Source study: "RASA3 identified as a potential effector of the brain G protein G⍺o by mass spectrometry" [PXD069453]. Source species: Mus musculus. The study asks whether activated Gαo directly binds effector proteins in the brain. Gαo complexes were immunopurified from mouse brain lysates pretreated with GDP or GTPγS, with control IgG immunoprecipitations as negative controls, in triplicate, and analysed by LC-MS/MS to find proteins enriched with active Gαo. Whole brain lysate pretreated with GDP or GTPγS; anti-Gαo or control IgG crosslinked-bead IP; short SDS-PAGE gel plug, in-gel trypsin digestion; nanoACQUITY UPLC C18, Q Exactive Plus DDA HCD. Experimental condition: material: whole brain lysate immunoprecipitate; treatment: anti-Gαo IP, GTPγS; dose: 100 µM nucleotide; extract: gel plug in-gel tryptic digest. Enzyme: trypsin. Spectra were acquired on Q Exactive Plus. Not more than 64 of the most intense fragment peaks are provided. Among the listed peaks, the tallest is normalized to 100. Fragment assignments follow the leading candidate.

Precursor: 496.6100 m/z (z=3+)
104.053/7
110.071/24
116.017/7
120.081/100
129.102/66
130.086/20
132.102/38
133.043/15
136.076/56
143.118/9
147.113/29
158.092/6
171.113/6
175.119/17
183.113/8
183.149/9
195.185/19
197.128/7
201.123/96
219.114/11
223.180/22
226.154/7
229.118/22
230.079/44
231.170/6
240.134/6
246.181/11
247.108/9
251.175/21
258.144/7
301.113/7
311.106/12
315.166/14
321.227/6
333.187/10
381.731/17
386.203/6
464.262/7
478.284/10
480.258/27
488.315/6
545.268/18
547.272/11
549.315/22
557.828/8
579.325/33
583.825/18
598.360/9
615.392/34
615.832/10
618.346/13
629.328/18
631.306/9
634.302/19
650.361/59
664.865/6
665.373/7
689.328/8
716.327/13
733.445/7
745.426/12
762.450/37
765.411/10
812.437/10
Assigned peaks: 132.10 [y1] | 231.17 [y2] | 226.15 [b2] | 733.45 [b7] | 464.26 [b9^2+] | 549.32 [b11^2+] | 629.33 [b12^2+] | 321.23 [b3-H2O] | 110.07 [imm(H)] | 133.04 [imm(C(cam))]
Sequences that fit:
#1 KPIGSLHHGLGC[Carbamidomethyl]VL: 0.90
Formula: C66H110N20O17S; Share of listed intensity explained: 12%; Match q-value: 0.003; Taxon: Mus musculus; Measured neutral mass: 1486.808 Da; Peptide ends: one end was not made by the enzyme; Order not fixed by the main ion series: K1-P2, I3-H7, H8-G9, L10-G11